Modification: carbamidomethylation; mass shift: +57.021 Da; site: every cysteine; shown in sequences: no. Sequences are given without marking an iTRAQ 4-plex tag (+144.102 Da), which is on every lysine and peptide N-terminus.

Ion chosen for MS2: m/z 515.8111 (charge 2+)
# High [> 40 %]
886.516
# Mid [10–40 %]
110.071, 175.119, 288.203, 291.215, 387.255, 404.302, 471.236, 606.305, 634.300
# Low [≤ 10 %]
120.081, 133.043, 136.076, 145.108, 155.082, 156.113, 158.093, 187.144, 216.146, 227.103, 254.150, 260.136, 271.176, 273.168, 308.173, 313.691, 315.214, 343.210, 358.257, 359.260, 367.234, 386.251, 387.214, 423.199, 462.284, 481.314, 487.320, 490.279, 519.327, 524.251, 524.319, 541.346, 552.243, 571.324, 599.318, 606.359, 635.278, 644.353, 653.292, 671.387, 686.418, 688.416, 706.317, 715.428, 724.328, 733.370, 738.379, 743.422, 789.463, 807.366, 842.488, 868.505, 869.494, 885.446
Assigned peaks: 175.119 [y(1)], 288.203 [y(2)], 541.346 [y(5)], 271.176 [y(5)^2], 688.416 [y(6)], 789.463 [y(7)], 343.210 [b(2)], 490.279 [b(3)], 644.353 [b(5)], 743.422 [b(6)], 158.093 [y(1)-NH3], 524.319 [y(5)-NH3], 671.387 [y(6)-NH3], 315.214 [a(2)], 462.284 [a(3)], 715.428 [a(6)], 254.150 [int(PGV)], 367.234 [int(PGVI)], 120.081 [imm F], 145.108 [intact tag]
Suggested sequence: PTFPGVIR (0.99)
PTMs: only the fixed ones | Formula: C46[13C]3H79N12[15N]O11 | Precursor mass error: -1.6 ppm | Intensity explained: 27% | Cleavages seen: 6 of 7 | From protein: UDP-glucose:glycoprotein glucosyltransferase 1 (Uggt1, Q6P5E4) | Position in protein: 483-490 | Measured neutral mass: 1029.608 Da

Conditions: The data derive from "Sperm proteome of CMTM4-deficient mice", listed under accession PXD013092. The sample analysed here came from Mus musculus. The sample: material: sperm; itraq mix: Cmtm4 knockout and wild type. Proteins were proteolysed with trypsin. For these measurements the instrument was Q Exactive.